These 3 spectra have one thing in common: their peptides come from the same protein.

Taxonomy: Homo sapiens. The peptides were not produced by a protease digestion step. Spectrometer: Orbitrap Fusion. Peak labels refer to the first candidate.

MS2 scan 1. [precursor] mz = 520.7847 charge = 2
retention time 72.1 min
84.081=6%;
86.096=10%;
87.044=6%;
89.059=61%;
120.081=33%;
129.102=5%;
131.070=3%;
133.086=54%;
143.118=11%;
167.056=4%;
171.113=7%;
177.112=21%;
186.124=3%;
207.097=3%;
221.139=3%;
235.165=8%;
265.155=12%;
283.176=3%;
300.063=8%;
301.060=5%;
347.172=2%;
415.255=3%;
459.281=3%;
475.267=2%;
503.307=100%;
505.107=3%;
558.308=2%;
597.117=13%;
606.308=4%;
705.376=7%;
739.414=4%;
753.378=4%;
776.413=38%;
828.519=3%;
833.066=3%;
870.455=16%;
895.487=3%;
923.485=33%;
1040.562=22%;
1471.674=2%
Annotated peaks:
265.155	y2 +FV
739.414	y6
870.455	y7 +M
171.113	b2 +AV
558.308	b5 +MKQ
705.376	b6 +F
776.413	b7 +A
923.485	b8 +F
143.118	a2
895.487	a8
1040.562	precursor
347.172	int. QFA
475.267	int. KQFA
84.081	Imm-K-17
120.081	Imm-F
Peptide call: AVMKQFAFV
Probability correct: 99%

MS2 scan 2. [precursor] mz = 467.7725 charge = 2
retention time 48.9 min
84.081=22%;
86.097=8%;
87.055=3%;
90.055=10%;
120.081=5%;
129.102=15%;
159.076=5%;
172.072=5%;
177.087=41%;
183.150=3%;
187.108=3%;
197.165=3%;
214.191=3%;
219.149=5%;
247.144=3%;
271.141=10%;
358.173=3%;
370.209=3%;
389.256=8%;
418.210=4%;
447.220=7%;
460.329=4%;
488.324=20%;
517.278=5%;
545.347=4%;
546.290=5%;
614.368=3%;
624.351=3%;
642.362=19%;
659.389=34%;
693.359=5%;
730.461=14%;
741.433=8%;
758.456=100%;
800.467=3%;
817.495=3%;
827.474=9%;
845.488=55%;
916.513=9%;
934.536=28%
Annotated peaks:
90.055	y1 +A
177.087	y2 +S
447.220	y5 +GNV
546.290	y6 +V
693.359	y7 +F
389.256	b3 +KIF
488.324	b4 +V
545.347	b5 +G
659.389	b6 +N
758.456	b7 +V
845.488	b8 +S
159.076	y2-18
642.362	b6-17
741.433	b7-17
827.474	b8-18
214.191	a2
460.329	a4
730.461	a7
817.495	a8
934.536	precursor
172.072	int. GN
187.108	int. VS
219.149	int. FV-28
247.144	int. FV
271.141	int. VGN
358.173	int. GNVS
370.209	int. VGNV
418.210	int. FVGN
84.081	Imm-K-17
86.097	Imm-L/I
87.055	Imm-N
120.081	Imm-F
Peptide call: KIFVGNVSA
Probability correct: 99%

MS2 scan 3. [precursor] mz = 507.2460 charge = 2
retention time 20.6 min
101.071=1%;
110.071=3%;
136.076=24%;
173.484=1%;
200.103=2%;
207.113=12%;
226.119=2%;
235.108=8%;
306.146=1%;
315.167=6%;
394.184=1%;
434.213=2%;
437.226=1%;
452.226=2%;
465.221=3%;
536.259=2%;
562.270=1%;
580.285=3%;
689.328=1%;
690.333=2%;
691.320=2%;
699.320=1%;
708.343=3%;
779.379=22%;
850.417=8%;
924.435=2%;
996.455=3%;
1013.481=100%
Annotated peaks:
315.167	y3 +PQA
452.226	y4 +H
580.285	y5 +Q
708.343	y6 +Q
779.379	y7 +A
850.417	y8 +A
235.108	b2 +YA
306.146	b3 +A
699.320	b6 +QQH
924.435	b8 +PQ
200.103	y2-18
434.213	y4-18
691.320	y6-17
207.113	a2
1013.481	precursor
226.119	int. PQ
394.184	int. QQH
465.221	int. AQQH
101.071	Imm-Q
110.071	Imm-H
136.076	Imm-Y
Peptide call: YAAQQHPQA
Probability correct: 99%

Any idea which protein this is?
RNA-binding protein 14 (RBM14, Q96PK6).

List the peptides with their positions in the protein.
AVMKQFAFV (32-40), KIFVGNVSA (80-88), YAAQQHPQA (528-536).

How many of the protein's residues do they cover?
The sequence coverage is 27 of 669 residues, equal to 4%.